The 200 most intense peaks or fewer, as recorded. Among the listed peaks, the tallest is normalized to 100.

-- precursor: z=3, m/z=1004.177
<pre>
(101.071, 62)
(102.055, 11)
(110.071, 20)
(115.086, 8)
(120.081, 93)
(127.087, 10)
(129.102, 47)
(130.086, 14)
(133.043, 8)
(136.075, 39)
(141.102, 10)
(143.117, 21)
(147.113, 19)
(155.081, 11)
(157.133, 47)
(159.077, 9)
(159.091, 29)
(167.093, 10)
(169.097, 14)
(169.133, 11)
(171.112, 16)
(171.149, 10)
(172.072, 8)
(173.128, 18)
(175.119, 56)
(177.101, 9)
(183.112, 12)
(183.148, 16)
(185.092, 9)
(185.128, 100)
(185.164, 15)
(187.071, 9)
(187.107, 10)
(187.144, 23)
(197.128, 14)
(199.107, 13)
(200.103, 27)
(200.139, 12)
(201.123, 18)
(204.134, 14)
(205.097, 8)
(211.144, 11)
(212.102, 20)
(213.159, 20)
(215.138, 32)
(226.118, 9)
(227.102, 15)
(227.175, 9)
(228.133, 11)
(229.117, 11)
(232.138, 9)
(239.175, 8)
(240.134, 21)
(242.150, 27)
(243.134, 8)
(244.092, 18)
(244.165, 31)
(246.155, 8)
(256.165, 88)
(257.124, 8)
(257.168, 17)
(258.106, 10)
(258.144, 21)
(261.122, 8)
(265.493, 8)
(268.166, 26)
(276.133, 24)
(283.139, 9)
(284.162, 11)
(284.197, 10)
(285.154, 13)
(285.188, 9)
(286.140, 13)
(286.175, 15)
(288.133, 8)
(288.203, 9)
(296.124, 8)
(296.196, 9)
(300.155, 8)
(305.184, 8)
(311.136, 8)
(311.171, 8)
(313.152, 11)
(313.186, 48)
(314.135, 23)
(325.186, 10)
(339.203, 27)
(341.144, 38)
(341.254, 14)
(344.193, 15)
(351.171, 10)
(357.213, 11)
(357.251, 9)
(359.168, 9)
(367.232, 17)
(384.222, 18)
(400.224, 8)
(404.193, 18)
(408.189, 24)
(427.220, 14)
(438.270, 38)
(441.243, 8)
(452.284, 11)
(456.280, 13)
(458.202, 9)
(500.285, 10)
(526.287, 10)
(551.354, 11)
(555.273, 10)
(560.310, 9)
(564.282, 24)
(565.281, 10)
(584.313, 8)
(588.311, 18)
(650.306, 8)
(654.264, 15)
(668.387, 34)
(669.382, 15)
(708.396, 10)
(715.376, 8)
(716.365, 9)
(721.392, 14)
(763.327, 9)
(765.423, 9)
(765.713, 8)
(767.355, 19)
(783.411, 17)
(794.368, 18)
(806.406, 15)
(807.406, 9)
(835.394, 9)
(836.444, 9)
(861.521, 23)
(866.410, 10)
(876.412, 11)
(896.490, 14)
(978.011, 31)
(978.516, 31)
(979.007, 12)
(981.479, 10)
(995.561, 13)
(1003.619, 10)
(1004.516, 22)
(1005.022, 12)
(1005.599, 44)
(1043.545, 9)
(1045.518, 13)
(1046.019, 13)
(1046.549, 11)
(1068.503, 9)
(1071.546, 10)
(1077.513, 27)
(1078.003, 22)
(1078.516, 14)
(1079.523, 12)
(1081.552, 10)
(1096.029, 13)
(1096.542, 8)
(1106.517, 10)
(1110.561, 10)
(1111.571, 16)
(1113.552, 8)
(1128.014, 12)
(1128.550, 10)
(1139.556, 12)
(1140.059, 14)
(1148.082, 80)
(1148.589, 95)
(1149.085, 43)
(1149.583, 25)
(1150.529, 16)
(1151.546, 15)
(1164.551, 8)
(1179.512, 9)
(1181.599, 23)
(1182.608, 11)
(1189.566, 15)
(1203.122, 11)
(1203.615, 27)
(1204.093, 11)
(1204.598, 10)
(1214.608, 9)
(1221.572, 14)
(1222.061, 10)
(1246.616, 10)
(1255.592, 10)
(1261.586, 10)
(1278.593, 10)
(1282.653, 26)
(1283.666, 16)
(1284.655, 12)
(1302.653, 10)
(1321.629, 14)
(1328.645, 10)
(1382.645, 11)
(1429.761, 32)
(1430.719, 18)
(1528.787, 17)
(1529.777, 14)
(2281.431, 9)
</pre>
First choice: ALQAGFQPGGEPSEIVFTADVLDHATLAR
Conf.: very high, 99%
Molecular formula: C134H208N36O43
Calculated mass: 3009.5196 Da
Matched intensity: 38%
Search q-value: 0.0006
Residues whose order the peaks leave open: A1-L2, P8-E11, P12-I15, T18-D20, H24-L27
Peaks accounted for: 185.128: b2, 1148.589: y22^2 iso1, 120.081: imm. F, 1148.082: y22^2, 101.071: imm. Q, 175.119: y1, 313.186: b3, 157.133: a2, 1149.085: y22^2 iso2, 341.144: internal-PGGE, 668.387: y6, 1429.761: y13, 978.011: y18^2, 978.516: y18^2 iso1, 1203.615: y23-17^2, 1282.653: y12, 268.166: internal-ATL-18, 1149.583: y22^2 iso3, 276.133: internal-AGF, 314.135: internal-EPS, 110.071: imm. H, 212.102: internal-PGG, 404.193: internal-QAGF, 244.092: internal-GGE, 588.311: b6, 384.222: b4, 783.411: y7, 1528.787: y14, 1283.666: y12 iso1, 286.175: internal-ATL, 427.220: internal-PSEI, 1140.059: y22-17^2 iso1, 1529.777: y14 iso1, 896.490: y8, 286.140: internal-ADV, 995.561: y9, 1139.556: y22-17^2, 102.055: imm. E, 357.213: internal-ATLA, 1203.122: y23-18^2, 526.287: internal-PSEIV, 283.139: internal-QPG, 285.188: a3, 716.365: b7, 246.155: y2, 257.124: internal-QAG, 296.124: internal-EPS-18, 715.376: y13^2, 441.243: b5

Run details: Digestion of the proteins employed trypsin. Recorded with HCD fragmentation (instrument: Q Exactive HF).